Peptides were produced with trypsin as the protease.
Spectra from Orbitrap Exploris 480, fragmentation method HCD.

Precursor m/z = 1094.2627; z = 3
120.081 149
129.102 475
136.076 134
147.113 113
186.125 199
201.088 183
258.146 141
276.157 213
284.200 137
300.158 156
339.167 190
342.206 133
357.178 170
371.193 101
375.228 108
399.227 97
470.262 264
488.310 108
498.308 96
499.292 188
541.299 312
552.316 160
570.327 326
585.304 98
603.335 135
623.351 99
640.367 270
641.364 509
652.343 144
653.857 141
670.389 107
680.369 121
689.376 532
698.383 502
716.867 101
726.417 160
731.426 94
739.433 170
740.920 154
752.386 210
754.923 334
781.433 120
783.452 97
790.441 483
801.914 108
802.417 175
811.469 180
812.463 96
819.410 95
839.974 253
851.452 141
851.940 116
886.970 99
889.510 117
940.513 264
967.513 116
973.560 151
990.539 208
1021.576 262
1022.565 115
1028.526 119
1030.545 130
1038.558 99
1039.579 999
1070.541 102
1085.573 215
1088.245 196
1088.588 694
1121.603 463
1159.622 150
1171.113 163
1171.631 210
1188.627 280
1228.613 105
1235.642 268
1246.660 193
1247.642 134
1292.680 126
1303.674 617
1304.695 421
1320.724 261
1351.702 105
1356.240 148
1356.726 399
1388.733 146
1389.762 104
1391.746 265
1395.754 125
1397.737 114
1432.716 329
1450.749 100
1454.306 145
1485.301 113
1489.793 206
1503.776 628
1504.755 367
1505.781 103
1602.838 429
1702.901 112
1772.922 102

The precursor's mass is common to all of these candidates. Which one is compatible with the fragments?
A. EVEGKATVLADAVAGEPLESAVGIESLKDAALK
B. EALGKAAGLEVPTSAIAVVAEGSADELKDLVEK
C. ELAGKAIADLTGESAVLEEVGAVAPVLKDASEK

Candidate B: EALGKAAGLEVPTSAIAVVAEGSADELKDLVEK. Counting the matched b and y ions gives 2 for A, 41 for B and 11 for C.

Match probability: 99%
Assigned peaks:
147.113,y1
276.157,y2
375.228,y3
488.310,y4
603.335,y5
731.426,y6
973.560,y8
1088.588,y9
1159.622,y10
1246.660,y11
1303.674,y12
652.343,y12^2+
1432.716,y13
716.867,y13^2+
1503.776,y14
752.386,y14^2+
1602.838,y15
801.914,y15^2+
851.452,y16^2+
1772.922,y17
886.970,y17^2+
1121.603,y22^2+
1171.113,y23^2+
1235.642,y24^2+
1320.724,y26^2+
1356.240,y27^2+
1391.746,y28^2+
201.088,b2
371.193,b4
499.292,b5
570.327,b6
641.364,b7
698.383,b8
811.469,b9
940.513,b10
1039.579,b11
1395.754,b15
754.923,b16^2+
790.441,b17^2+
839.974,b18^2+
889.510,b19^2+
129.102,y1-H2O
258.146,y2-H2O
552.316,b6-H2O
623.351,b7-H2O
680.369,b8-H2O
1021.576,b11-H2O
1022.565,b11-NH3
653.857,b14-H2O^2+
689.376,b15-H2O^2+
781.433,b17-H2O^2+
1388.733,b29-NH3^2+
670.389,a8
1088.245,precursor-H2O^3+
186.125,int GK
284.200,int IAV
300.158,int GLE
342.206,int LEV
357.178,int PTSA
399.227,int GLEV
470.262,int PTSAI
541.299,int PTSAIA
802.417,y15^2+ 13C